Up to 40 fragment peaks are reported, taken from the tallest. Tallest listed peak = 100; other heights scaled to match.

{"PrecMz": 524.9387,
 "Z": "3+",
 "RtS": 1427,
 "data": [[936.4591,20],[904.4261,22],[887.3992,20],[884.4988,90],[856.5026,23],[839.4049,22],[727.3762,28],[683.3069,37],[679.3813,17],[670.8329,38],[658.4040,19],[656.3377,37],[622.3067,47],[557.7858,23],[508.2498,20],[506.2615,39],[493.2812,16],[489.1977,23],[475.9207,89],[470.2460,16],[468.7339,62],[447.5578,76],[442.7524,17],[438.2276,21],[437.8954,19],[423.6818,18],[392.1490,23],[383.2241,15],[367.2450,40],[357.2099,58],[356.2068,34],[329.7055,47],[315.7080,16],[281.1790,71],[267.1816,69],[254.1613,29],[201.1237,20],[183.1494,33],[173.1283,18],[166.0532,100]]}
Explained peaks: 508.2498 [b8 2+], 557.7858 [b9 2+], 622.3067 [b10 2+], 670.8329 [b11 2+], 727.3762 [b12 2+], 887.3992 [b7]
Candidate: YDERSVHKVEPIT (probable)
Mods: none | Chemical formula: C69H109N19O23 | Precursor error: -0.1 ppm | Explained intensity: 12% | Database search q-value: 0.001 | Source protein: Proteasome subunit alpha type-2 (PSMA2, P25787) | Location: 57-69 | Neutral mass: 1571.794 Da
Further peaks fit a co-eluting peptide: LPRPPPPEM[Oxidation] (2+, m/z 525.28): 166.0532 [y1], 367.2450 [b3], 392.1490 [y3], 489.1977 [y4], 658.4040 [b6], 683.3069 [y6], 839.4049 [y7], 884.4988 [b8], 936.4591 [y8]

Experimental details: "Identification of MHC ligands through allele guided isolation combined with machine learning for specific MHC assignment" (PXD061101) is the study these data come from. Organism of origin: Homo sapiens. Sample conditions: strain: LP-1; material: cell line MHC class I immunopeptides; extract: 35% acetonitrile C18 elution. Protease: none. MS instrument: Q Exactive | fragmentation: HCD.